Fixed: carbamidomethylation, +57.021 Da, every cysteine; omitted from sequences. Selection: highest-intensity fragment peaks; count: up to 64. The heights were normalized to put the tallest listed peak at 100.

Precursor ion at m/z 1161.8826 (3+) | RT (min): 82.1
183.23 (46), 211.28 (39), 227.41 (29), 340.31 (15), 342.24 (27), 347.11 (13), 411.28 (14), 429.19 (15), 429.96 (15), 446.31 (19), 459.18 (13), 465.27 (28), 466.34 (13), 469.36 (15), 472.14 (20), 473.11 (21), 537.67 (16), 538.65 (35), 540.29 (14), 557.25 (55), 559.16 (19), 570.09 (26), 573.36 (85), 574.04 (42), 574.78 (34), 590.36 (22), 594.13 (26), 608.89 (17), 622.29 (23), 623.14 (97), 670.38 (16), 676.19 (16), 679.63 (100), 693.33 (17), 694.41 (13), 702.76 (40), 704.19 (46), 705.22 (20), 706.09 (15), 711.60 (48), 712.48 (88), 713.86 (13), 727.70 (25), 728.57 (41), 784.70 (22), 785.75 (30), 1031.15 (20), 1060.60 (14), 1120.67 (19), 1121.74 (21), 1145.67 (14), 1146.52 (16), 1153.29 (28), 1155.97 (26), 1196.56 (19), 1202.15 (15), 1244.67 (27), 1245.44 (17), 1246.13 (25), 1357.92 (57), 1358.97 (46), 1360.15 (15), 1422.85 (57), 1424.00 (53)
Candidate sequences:
#1 SDLRPGSTMEAVLPIMSQFPEIETCVECSAK isolated at M+1 (prob. 0.85)
Chemical formula: C147H240N38O51S4
Calculated mass: 3481.6238 Da
Intensity explained: 38%
Bond coverage: 10 of 30
Precursor neutral mass: 3482.626 Da (M+1 peak)
Residues whose order the peaks leave open: S1-A11, P14-I15, M16-Q18, P20-E21, I22-C25, C28-K31
What each peak is:
183.23 46 none
211.28 39 none
227.41 29 none
340.31 15 none
342.24 27 none
347.11 13 none
411.28 14 none
429.19 15 none
429.96 15 none
446.31 19 none
459.18 13 none
465.27 28 y4
466.34 13 none
469.36 15 none
472.14 20 none
473.11 21 none
537.67 16 none
538.65 35 none
540.29 14 none
557.25 55 none
559.16 19 none
570.09 26 none
573.36 85 b11²⁺
574.04 42 none
574.78 34 none
590.36 22 none
594.13 26 y5
608.89 17 none
622.29 23 none
623.14 97 b12²⁺
670.38 16 none
676.19 16 none
679.63 100 b13²⁺
693.33 17 y6
694.41 13 none
702.76 40 none
704.19 46 none
705.22 20 none
706.09 15 none
711.60 48 none
712.48 88 none
713.86 13 none
727.70 25 none
728.57 41 none
784.70 22 b15²⁺
785.75 30 y13²⁺
1031.15 20 b19²⁺
1060.60 14 none
1120.67 19 none
1121.74 21 none
1145.67 14 b11
1146.52 16 none
1153.29 28 none
1155.97 26 prec-H2O³⁺
1196.56 19 y10
1202.15 15 none
1244.67 27 b12
1245.44 17 none
1246.13 25 none
1357.92 57 b13
1358.97 46 b13 isotope
1360.15 15 none
1422.85 57 y12
1424.00 53 y12 isotope

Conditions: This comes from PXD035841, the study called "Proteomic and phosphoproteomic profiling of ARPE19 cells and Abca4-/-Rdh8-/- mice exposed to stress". The study covers Homo sapiens and Mus musculus. The sample: genotype: Abca4-/-Rdh8-/- double knockout; material: retina. Digestion enzyme: trypsin. These are HCD spectra acquired on Orbitrap Fusion Lumos. MS2 resolution: low (0.5 m/z tolerance).